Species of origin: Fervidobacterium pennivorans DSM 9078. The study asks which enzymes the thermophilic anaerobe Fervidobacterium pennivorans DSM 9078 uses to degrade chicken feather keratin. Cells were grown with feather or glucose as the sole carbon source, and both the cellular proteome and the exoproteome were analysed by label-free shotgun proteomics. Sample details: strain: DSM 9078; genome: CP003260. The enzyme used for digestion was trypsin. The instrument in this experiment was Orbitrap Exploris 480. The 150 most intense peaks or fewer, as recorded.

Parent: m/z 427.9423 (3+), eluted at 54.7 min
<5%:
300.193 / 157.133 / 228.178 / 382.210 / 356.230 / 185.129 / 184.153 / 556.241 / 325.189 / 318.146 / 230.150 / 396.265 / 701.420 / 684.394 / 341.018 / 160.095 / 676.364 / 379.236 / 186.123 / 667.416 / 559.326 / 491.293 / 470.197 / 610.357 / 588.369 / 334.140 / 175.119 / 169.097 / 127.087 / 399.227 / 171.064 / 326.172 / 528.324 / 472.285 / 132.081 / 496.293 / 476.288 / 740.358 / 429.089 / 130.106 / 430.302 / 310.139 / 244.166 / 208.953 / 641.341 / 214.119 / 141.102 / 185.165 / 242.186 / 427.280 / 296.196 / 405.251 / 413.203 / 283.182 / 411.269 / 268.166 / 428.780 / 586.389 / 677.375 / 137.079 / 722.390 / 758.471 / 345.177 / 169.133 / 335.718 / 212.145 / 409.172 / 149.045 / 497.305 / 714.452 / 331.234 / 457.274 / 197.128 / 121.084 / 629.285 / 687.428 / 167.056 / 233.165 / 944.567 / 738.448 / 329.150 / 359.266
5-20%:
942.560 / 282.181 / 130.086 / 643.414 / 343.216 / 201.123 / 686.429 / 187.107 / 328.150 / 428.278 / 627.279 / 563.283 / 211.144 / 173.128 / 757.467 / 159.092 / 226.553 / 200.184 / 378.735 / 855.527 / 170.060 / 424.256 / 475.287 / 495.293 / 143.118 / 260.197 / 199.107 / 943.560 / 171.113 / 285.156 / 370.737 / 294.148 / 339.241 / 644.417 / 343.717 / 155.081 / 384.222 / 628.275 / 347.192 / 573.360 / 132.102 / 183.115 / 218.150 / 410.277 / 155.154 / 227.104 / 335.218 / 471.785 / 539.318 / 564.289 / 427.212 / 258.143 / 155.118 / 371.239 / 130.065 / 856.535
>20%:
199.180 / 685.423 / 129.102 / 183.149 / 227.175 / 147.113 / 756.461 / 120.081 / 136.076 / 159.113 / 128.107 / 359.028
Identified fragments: y1 +K = 147.113; y3 +AE = 347.192; y4 +K = 475.287; y5 +I = 588.369; y6 +P = 685.423; y6++ = 343.216; y7 +A = 756.461; y7++ = 378.735; y8 +V = 855.527; y9 +S = 942.560; y9++ = 471.785; y10++ +L = 528.324; b2 +LL = 227.175; y1-H2O = 129.102; y1-NH3 = 130.086; y2-H2O = 258.143; y4-H2O = 457.274; y6-H2O = 667.416; y7-H2O = 738.448; a2 = 199.180; VAP internal = 268.166; API internal = 282.181; LSV internal = 300.193; PIK internal = 339.241; APIK internal = 410.277; PIKAE internal = 539.318; y1-H2O iso1 = 130.106; a2 iso1 = 200.184; b2 iso1 = 228.178; API internal iso1 = 283.182; y6++ iso1 = 343.717; y7++ iso1 = 379.236; y9++ iso1 = 472.285; y4 iso1 = 476.288; y6 iso1 = 686.429; y6 iso2 = 687.428; y7 iso1 = 757.467; y7 iso2 = 758.471; y8 iso1 = 856.535; y9 iso1 = 943.560; y9 iso2 = 944.567
Best match: LLLSVAPIKAEK, probability 99%
Modified residues: none | Calculated mass: 1280.8068 Da | Backbone bonds with an ion: 9 of 11 | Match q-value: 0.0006 | From protein: Alcohol dehydrogenase, class IV (Ferpe_1767, H9UE77) | Taxon: Fervidobacterium pennivorans | Measured neutral mass: 1280.805 Da | Order not fixed by the main ion series: A10-E11